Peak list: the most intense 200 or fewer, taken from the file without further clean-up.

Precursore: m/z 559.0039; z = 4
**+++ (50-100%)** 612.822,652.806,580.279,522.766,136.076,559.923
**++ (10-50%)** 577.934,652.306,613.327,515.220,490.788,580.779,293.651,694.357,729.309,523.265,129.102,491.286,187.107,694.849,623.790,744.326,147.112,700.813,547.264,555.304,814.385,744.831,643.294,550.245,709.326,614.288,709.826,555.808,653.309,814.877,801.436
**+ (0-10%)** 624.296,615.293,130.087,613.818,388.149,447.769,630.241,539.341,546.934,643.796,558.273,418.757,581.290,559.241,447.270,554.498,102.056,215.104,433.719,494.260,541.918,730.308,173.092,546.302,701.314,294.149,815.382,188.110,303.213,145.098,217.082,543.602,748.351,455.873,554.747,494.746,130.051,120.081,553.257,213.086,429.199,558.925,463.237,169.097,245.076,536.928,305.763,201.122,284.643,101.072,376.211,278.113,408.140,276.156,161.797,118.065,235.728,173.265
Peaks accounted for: 147.11: y1 | 801.44: y7 | 494.26: y9(2+) | 522.77: y10(2+) | 580.28: y11(2+) | 623.79: y12(2+) | 652.31: y13(2+) | 709.33: y14(2+) | 515.22: b5 | 614.29: b6 | 729.31: b7 | 129.10: y1-H2O | 130.09: y1-NH3 | 643.29: y13-H2O(2+) | 700.81: y14-NH3(2+) | 744.33: y15-NH3(2+) | 554.50: precursor-H2O(4+) | 554.75: precursor-NH3(4+) | 102.06: immonium E | 523.27: y10(2+) 13C | 580.78: y11(2+) 13C | 615.29: b6 13C | 624.30: y12(2+) 13C | 643.80: y13-H2O(2+) 13C | 652.81: y13(2+) 13C | 653.31: y13(2+) 13C2 | 701.31: y14-NH3(2+) 13C | 709.83: y14(2+) 13C | 730.31: b7 13C | 744.83: y15-NH3(2+) 13C
Matches: {"GDRGEVDSNGSDGGEASRGPWK": "secure"}
Mods: none
Chemical formula: C89H137N31O37
Measured neutral mass: 2231.986 Da

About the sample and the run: Sample from Homo sapiens. Sample details: material: colorectal tissue, microdissected cells (FFPE); clinical group: normal mucosa. Proteins were cut into peptides with trypsin. The spectra were recorded with HCD fragmentation.